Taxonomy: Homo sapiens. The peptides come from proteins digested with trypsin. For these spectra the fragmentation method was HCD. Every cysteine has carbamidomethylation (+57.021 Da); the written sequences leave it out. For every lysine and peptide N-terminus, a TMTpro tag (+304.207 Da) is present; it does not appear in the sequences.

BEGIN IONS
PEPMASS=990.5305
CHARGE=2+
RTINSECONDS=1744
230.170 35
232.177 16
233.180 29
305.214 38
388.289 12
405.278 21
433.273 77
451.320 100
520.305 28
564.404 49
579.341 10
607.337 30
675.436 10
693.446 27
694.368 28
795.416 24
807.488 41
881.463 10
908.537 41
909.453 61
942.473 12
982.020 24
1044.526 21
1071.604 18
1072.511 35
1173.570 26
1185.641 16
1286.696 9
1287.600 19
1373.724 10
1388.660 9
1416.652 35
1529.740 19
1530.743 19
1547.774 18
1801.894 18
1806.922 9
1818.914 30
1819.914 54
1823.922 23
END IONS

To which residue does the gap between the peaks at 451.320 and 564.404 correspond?
Subtraction gives 113.084, which matches the residue mass of leucine or isoleucine (L/I) (113.084).

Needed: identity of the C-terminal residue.
K = lysine.

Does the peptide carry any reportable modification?
No, none to report.

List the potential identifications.
QSSSTNYTNELK
Match confidence: 99%

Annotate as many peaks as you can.
451.320 is y(1)+; 433.273 is b(1)+; 909.453 is b(6)+; 564.404 is y(2)+; 908.537 is y(5)+; 807.488 is y(4)+; 305.214 is whole tag; 1416.652 is b(10)+; 607.337 is b(3)+; 520.305 is b(2)+; 694.368 is b(4)+; 693.446 is y(3)+; 1173.570 is b(8)+; 795.416 is b(5)+; 982.020 is parent-NH3++; 405.278 is a(1)+; 1530.743 is b(11)+ iso1; 1529.740 is b(11)+; 1071.604 is y(6)+; 1547.774 is y(11)+; 1185.641 is y(7)+; 675.436 is y(3)-H2O+; 579.341 is a(3)+; 1373.724 is y(9)+; 881.463 is a(6)+; 1286.696 is y(8)+; 1388.660 is a(10)+

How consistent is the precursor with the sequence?
theoretical_mz=990.5301; error=+0.4 ppm.